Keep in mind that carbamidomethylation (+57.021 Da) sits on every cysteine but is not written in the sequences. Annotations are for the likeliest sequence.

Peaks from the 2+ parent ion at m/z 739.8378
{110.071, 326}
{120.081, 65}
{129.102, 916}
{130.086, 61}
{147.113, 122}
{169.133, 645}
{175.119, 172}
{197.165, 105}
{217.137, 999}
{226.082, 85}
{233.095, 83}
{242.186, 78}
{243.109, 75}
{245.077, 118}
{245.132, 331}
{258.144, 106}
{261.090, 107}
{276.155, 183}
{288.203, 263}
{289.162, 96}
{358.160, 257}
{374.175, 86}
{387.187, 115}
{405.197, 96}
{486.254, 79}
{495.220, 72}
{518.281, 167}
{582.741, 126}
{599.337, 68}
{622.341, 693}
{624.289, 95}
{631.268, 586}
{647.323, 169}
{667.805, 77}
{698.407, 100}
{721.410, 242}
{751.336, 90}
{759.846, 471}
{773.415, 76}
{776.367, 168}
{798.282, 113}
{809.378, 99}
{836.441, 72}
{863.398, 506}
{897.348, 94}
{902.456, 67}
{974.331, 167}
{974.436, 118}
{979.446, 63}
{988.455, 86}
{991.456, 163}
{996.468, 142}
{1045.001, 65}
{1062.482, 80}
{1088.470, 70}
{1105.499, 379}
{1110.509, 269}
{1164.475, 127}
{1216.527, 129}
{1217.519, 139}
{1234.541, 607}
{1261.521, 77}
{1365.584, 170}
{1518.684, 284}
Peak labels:
mz,ion
147.113,y1
276.155,y2
405.197,y3
518.281,y4
647.323,y5
776.367,y6
863.398,y7
991.456,y8
1105.499,y9
1234.541,y10
1365.584,y11
245.132,b2
374.175,b3
129.102,y1-H2O
130.086,y1-NH3
258.144,y2-H2O
387.187,y3-H2O
974.436,y8-NH3
1088.470,y9-NH3
1216.527,y10-H2O
1217.519,y10-NH3
217.137,a2
Putative peptide: IMENQSEELEEK (confident, 99%)
Elemental formula: C60H99N15O26S
Error: +0.3 ppm
Intensity explained: 45%
Bonds covered: 11 of 11
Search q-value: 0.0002
Neutral mass: 1477.661 Da
Residues the ladder does not order: none

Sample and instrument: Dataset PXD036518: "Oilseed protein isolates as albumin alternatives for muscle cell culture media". Sample conditions: organism: Glycine max; material: soybean protein isolate; extract: alkaline extraction, acid precipitation, soluble at pH 7.2, ultrafiltration 3 kDa. Digestion was done with trypsin. Precursors were fragmented using HCD; instrument: Orbitrap Exploris 480.